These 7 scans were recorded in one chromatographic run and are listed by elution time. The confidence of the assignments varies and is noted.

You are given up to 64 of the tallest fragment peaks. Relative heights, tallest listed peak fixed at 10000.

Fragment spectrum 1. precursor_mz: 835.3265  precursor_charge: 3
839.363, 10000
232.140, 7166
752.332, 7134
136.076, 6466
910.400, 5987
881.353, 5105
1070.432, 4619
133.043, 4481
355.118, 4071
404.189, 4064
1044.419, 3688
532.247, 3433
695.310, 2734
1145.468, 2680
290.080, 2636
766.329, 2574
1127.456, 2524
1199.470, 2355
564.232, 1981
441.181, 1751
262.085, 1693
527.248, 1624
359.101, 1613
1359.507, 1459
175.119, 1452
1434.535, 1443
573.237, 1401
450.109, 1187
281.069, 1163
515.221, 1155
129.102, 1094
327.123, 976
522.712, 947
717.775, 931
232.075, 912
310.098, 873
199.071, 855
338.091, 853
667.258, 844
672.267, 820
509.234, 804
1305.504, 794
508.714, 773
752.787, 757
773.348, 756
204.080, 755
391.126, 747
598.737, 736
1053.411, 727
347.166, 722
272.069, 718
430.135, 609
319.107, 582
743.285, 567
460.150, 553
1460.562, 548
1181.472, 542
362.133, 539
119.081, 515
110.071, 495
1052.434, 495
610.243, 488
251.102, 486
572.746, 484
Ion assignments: 110.071 = imm. H, 133.043 = a1, 136.076 = imm. Y, 175.119 = y1, 204.080 = internal C[Carbamidomethyl]A-CO, 232.075 = internal C[Carbamidomethyl]A, 232.140 = y2, 262.085 = internal TC[Carbamidomethyl], 272.069 = internal C[Carbamidomethyl]E-H2O, 290.080 = internal C[Carbamidomethyl]E, 319.107 = internal C[Carbamidomethyl]AS, 327.123 = a2, 347.166 = y3, 355.118 = b2, 391.126 = internal TC[Carbamidomethyl]E, 404.189 = y4, 441.181 = b8++, 450.109 = internal C[Carbamidomethyl]EC[Carbamidomethyl], 515.221 = y5-NH3, 522.712 = b9++, 527.248 = internal PGTGVD, 532.247 = y5, 564.232 = b10-H2O++, 573.237 = b10++, 610.243 = b5, 667.258 = b6, 695.310 = y6, 717.775 = b12++, 752.332 = y7, 766.329 = b7, 839.363 = y8, 881.353 = b8, 910.400 = y9, 1044.419 = b9, 1053.411 = y10-NH3, 1070.432 = y10, 1127.456 = b10-H2O, 1145.468 = b10, 1181.472 = y11-H2O, 1199.470 = y11, 1305.504 = b11, 1359.507 = y12, 1434.535 = b12, 1460.562 = y13
Candidate sequences:
1. C[Carbamidomethyl]H[Carbamidomethyl]PGTGVDYTC[Carbamidomethyl]EC[Carbamidomethyl]ASGYQGDGR (moderate)
2. [Carbamidomethyl]-C[Carbamidomethyl]HPGTGVDYTC[Carbamidomethyl]EC[Carbamidomethyl]ASGYQGDGR (very weak)

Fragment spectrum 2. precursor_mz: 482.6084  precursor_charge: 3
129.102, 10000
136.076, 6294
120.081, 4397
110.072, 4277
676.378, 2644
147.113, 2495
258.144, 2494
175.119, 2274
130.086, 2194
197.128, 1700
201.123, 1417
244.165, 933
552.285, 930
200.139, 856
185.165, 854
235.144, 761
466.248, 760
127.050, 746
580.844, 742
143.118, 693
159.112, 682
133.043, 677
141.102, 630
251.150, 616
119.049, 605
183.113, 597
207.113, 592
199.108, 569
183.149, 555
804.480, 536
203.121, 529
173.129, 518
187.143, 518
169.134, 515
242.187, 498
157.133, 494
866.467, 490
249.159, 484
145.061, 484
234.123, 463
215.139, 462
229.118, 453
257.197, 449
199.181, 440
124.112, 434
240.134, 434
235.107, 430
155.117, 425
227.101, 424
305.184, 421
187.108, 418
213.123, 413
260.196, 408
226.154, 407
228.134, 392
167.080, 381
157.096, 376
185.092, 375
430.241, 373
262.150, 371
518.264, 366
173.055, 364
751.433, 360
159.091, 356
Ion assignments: 136.076 = imm. Y, 145.061 = a1, 173.055 = b1, 175.119 = y1, 258.144 = a2, 580.844 = y9++, 676.378 = y5, 804.480 = y6
Candidate sequences:
1. [Carbamidomethyl]-DLDLKKPIYQR (weak)
2. DLDLK[Carbamidomethyl]KPIYQR (very weak)
3. D[Carbamidomethyl]LDLKKPIYQR (very weak)

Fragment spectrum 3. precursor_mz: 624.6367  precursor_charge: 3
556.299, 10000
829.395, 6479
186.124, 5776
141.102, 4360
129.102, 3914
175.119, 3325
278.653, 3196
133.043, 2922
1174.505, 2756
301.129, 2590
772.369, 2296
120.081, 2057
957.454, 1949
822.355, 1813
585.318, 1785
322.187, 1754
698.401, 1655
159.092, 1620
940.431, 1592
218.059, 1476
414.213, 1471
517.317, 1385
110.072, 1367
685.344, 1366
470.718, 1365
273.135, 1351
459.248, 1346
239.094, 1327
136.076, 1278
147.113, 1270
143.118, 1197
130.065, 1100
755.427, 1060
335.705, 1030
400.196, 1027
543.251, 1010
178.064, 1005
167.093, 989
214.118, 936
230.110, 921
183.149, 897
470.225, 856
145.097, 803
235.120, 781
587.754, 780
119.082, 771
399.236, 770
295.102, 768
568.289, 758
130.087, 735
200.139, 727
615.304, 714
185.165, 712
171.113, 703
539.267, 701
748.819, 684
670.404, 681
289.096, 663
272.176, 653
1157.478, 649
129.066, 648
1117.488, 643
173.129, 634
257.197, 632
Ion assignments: 110.072 = imm. H, 120.081 = imm. F, 133.043 = imm. C(cam), 143.118 = internal IG-CO, 159.092 = imm. W, 171.113 = internal IG, 175.119 = y1, 186.124 = b1, 214.118 = internal VN, 218.059 = internal GC[Carbamidomethyl], 235.120 = internal PH, 257.197 = a2, 273.135 = internal NW-CO, 278.653 = y4++, 289.096 = internal C[Carbamidomethyl]Q, 301.129 = internal NW, 322.187 = y2, 399.236 = b3, 400.196 = internal VNW, 414.213 = internal NWI, 459.248 = y3, 470.225 = y8-H2O++, 470.718 = y8-NH3++, 539.267 = y4-NH3, 556.299 = y4, 568.289 = b4-NH3, 585.318 = b4, 587.754 = y10++, 670.404 = a5, 685.344 = y5, 698.401 = b5, 755.427 = b6, 772.369 = y6, 829.395 = y7, 940.431 = y8-NH3, 957.454 = y8, 1117.488 = y9, 1157.478 = y10-NH3, 1174.505 = y10
Candidate sequences:
1. [Carbamidomethyl]-KVNWIGC[Carbamidomethyl]QGSEPHFR (moderate)

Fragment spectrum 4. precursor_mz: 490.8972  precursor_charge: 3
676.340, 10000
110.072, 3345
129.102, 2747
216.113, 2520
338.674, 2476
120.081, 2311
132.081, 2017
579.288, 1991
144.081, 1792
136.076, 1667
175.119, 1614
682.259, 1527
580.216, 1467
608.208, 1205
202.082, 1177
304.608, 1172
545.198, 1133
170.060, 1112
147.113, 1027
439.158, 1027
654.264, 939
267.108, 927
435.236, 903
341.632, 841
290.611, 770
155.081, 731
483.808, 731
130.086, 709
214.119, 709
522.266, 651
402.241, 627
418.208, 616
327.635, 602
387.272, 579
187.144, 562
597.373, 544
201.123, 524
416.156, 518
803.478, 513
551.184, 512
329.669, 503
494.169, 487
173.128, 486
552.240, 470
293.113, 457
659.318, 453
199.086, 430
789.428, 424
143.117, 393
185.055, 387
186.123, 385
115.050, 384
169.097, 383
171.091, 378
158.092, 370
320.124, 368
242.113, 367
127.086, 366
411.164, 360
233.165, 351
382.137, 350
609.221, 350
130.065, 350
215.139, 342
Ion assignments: 110.072 = imm. H, 127.086 = internal PG-CO, 136.076 = imm. Y, 155.081 = internal PG, 158.092 = y1-NH3, 175.119 = y1, 216.113 = a1, 242.113 = internal PGS, 267.108 = internal EH, 329.669 = y6-H2O++, 338.674 = y6++, 341.632 = b5++, 382.137 = internal DEH, 416.156 = b3, 418.208 = y3-NH3, 435.236 = y3, 439.158 = internal GDEH, 522.266 = y4, 545.198 = b4, 579.288 = y5, 654.264 = a5, 659.318 = y6-NH3, 676.340 = y6, 682.259 = b5, 789.428 = y7
Candidate sequences:
1. [Carbamidomethyl]-WGDEHIPGSPYR (moderate)

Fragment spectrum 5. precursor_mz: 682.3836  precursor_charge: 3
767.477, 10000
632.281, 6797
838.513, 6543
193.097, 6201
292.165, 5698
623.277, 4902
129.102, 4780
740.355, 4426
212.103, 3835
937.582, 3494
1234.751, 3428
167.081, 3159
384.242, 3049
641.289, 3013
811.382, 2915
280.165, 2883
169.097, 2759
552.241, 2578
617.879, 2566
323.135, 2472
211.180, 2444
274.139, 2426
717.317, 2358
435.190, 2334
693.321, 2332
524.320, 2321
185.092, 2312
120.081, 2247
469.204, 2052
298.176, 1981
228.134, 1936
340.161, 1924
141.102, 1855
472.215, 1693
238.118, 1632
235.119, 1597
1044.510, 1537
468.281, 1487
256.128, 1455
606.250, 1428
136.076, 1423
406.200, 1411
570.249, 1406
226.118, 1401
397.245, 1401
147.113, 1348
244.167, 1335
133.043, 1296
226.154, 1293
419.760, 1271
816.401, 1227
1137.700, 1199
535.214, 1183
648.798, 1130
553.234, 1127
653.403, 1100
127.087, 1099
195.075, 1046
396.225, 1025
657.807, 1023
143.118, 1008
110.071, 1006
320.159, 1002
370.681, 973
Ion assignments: 127.087 = a1, 129.102 = y1-H2O, 141.102 = internal AP-CO, 147.113 = y1, 167.081 = internal PS-H2O, 169.097 = internal AP, 185.092 = internal PS, 195.075 = b2-NH3, 212.103 = b2, 226.154 = y2-H2O, 228.134 = internal LN, 238.118 = internal APS-H2O, 244.167 = y2, 256.128 = internal APS, 280.165 = internal PSL-H2O, 298.176 = internal PSL, 323.135 = b3-NH3, 340.161 = b3, 384.242 = y7++, 396.225 = internal PALN, 397.245 = internal PSLV, 419.760 = y8++, 468.281 = internal PSLVA, 469.204 = b4, 524.320 = internal PALNK, 552.241 = b5-H2O, 570.249 = b5, 617.879 = y12++, 623.277 = b6-H2O, 641.289 = b6, 653.403 = y13++, 740.355 = b7, 767.477 = y7, 838.513 = y8, 937.582 = y9, 1137.700 = y11, 1234.751 = y12
Candidate sequences:
1. [Delta:H(2)C(2)]-QGQETAVAPSLVAPALNKPK (strong)

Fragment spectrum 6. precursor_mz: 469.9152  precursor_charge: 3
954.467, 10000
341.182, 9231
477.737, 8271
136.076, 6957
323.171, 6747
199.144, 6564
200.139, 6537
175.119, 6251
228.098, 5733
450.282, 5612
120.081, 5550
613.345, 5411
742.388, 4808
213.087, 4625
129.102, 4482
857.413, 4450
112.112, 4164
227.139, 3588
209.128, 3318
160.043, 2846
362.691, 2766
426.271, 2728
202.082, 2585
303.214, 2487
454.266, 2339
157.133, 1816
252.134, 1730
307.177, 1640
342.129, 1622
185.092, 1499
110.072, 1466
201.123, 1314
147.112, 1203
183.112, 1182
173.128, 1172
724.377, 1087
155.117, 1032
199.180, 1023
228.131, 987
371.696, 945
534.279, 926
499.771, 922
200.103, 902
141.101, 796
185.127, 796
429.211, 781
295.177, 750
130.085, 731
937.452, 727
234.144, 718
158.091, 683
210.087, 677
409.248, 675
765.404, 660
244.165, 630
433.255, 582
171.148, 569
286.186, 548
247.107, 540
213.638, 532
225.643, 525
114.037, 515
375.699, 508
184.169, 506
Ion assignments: 112.112 = a1, 120.081 = imm. F, 136.076 = imm. Y, 158.091 = y1-NH3, 175.119 = y1, 185.092 = internal PD-CO, 199.144 = a2, 202.082 = internal SN, 209.128 = b2-H2O, 213.087 = internal PD, 225.643 = y3++, 227.139 = b2, 286.186 = y2-NH3, 303.214 = y2, 307.177 = y4++, 323.171 = b3-H2O, 341.182 = b3, 342.129 = internal PDE, 362.691 = y5-H2O++, 371.696 = y5++, 426.271 = a4, 429.211 = y6++, 433.255 = y3-NH3, 450.282 = y3, 454.266 = b4, 477.737 = y7++, 534.279 = y8++, 613.345 = y4, 724.377 = y5-H2O, 742.388 = y5, 857.413 = y6, 954.467 = y7
Candidate sequences:
1. [Delta:H(2)C(2)]-ISNIPDEYFKR (strong)

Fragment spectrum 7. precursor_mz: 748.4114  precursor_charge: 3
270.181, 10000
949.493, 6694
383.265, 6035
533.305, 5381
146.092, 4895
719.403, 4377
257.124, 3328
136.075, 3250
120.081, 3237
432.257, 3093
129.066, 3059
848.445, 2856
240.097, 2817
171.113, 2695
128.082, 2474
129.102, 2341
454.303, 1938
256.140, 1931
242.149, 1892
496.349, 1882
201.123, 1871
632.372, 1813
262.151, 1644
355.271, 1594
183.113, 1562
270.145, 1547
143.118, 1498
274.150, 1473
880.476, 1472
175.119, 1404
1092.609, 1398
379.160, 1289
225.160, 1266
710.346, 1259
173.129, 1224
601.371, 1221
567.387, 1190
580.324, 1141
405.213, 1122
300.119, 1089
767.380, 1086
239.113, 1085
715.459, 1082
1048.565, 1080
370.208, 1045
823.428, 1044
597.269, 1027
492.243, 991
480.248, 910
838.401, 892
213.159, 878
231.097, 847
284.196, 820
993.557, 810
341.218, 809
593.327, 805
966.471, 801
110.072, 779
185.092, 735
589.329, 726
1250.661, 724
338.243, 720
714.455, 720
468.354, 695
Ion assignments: 173.129 = a2, 175.119 = y1, 183.113 = b2-H2O, 201.123 = b2, 262.151 = y2, 270.145 = b3-H2O, 432.257 = y4, 480.248 = internal PGPVE, 533.305 = y5, 593.327 = internal PGPVEI, 632.372 = y6, 719.403 = y7, 848.445 = y8, 880.476 = b9, 949.493 = y9, 993.557 = b10, 1048.565 = y10, 1250.661 = y12
Candidate sequences:
1. LSSPGPVEILTTVTESVTGISR (very strong)

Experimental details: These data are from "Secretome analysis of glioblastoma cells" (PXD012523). Material from Homo sapiens was analysed. The sample: strain: LN308 glioblastoma cell line; material: conditioned medium (secretome); medium: serum-free DMEM; extract: ethanol-precipitated proteins, tryptic digest. The sample was digested using trypsin. Fragmentation: HCD; instrument: Q Exactive.